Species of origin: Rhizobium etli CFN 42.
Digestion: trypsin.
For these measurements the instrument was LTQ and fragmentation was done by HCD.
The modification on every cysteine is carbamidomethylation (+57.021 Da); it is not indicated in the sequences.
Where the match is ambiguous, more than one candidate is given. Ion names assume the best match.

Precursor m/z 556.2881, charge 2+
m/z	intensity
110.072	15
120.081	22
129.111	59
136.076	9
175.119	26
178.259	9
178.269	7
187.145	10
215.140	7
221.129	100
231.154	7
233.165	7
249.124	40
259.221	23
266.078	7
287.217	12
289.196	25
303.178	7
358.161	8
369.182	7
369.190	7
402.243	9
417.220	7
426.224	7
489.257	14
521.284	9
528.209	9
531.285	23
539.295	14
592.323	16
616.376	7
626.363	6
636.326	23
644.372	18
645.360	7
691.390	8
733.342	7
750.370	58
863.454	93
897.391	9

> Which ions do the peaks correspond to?
y1	175.119
y2	303.178
y3	489.257
y4	636.326
y5	750.370
y6	863.454
b2	249.124
y5-NH3	733.342
a2	221.129
immonium F	120.081

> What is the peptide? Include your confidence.
TFLNFWQR, probability 99%

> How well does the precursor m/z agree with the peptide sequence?
Theory gives m/z 556.2878; the error is then +0.5 ppm.